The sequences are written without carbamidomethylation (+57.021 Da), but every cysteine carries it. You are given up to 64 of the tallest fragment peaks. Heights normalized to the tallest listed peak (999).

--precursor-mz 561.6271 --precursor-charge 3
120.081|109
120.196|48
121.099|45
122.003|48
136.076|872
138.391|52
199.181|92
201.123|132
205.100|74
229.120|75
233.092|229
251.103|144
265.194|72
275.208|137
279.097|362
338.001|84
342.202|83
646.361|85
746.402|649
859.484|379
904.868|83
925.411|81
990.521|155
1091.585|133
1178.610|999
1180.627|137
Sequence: YDLLSTMINDLEKK
Estimated confidence: near certain, 99%
Modifications: none
Molecular formula: C74H123N17O25S
Theoretical neutral mass: 1681.8597 Da
Matched intensity: 78%
Cleavages seen: 8 of 13
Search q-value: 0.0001
Organism: Trichoplusia ni
Observed mass: 1681.859 Da
Peak assignments:
immonium Y: 136.076
int LS: 201.123
int DL: 229.120
a2: 251.103
y2: 275.208
b2: 279.097
int DLL: 342.202
y11 2+: 646.361
y6: 746.402
y7: 859.484
y8: 990.521
y9: 1091.585
y10: 1178.610

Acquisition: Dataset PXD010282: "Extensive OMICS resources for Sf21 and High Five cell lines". Species listed for the study: Spodoptera frugiperda and Trichoplusia ni. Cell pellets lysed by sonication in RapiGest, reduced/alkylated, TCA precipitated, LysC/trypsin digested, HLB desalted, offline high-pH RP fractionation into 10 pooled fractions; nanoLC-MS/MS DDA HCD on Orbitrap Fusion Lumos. Recorded for this sample: strain: High Five; material: cells; extract: tryptic peptides, high pH reversed-phase prefractionated; method: MaxQuant Andromeda peak list, HCD FTMS. Cleavage enzyme: trypsin. Multiply charged fragments may be listed at their singly charged m/z, since the data were charge-deconvoluted.